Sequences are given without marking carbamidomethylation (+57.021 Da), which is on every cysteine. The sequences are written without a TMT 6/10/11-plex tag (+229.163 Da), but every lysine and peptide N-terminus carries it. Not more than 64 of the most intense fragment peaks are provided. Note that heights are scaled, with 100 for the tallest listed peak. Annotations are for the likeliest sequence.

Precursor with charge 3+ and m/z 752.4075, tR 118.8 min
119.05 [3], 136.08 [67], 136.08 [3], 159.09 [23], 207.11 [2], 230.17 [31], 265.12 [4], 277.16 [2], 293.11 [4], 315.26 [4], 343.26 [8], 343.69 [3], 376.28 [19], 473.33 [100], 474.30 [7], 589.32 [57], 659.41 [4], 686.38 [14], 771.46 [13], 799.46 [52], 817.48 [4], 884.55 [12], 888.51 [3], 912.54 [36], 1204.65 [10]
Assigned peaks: 376.28 y1+ +K, 473.33 y2+ +P, 659.41 y3+ +W, 817.48 y5+ +GT, 888.51 y6+ +A, 343.26 b1+ +L, 474.30 b2+ +M, 589.32 b3+ +D, 686.38 b4+ +P, 799.46 b5+ +L, 912.54 b6+ +L, 1204.65 b8+ +YE, 315.26 a1+, 771.46 a5+, 884.55 a6+, 265.12 int(YE-CO), 277.16 int(LY), 293.11 int(YE), 136.08 imm(Y), 159.09 imm(W), 230.17 tag ion
Candidates:
- LMDPLLYEYAGTWPK, probability 99%
Theoretical neutral mass: 2254.2114 Da; Mass error: -4.7 ppm; Measured neutral mass: 2254.201 Da

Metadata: Sample: Danio rerio. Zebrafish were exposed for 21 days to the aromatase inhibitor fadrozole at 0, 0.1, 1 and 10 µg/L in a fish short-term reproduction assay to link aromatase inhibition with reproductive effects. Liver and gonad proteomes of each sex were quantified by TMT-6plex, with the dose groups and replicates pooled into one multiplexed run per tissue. Experimental condition: material: testis; time: 21 days exposure. Cleavage enzyme: trypsin. Spectra from Q Exactive.